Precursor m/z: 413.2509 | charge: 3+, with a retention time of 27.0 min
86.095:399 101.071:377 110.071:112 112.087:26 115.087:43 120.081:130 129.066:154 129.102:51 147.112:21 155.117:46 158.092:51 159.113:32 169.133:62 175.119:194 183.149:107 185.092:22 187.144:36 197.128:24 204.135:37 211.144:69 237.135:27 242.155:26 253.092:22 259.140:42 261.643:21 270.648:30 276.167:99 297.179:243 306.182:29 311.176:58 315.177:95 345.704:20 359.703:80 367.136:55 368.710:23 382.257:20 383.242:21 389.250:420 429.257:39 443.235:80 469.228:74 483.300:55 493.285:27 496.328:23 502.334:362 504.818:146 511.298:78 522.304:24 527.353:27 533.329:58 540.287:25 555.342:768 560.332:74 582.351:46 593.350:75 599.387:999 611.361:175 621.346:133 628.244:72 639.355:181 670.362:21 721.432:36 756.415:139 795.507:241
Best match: QPRQ(+0.98)KPLTLR
Reliability: 0.90
Alternatives: none found
Mods: deamidation on Q4; Calculated monoisotopic mass: 1236.7303 Da; Mass error: +0.5 ppm; Bonds covered: 5 of 9; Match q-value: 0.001; Source protein: Autophagy-related protein 28 (SMACR_04930, A0A8S8ZNK4); Location: 239-248; Species: Sordaria macrospora; Neutral mass: 1236.731 Da
Ion assignments:
86.095: imm L/I
101.071: a(1)
112.087: imm R-NH3
158.092: y(1)-NH3
175.119: y(1)
183.149: internal PL-CO
211.144: internal PL
311.176: b(5)-H2O++
359.703: b(6)-H2O++
368.710: b(6)++
389.250: y(3)
502.334: y(4)
511.298: internal PRQ(+0.98)K
555.342: y(9)++
599.387: y(5)
611.361: a(5)
621.346: b(5)-H2O
639.355: b(5)
721.432: internal PRQ(+0.98)KPL

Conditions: The sample was taken from Sordaria macrospora. Conditions of this sample: strain: R19027 (wild type); genotype: wild type; genome: PRJNA391581; material: mycelium; time: 7 days; medium: BMM liquid medium; method: trypsin digestion, pH 8. The sample was digested using trypsin.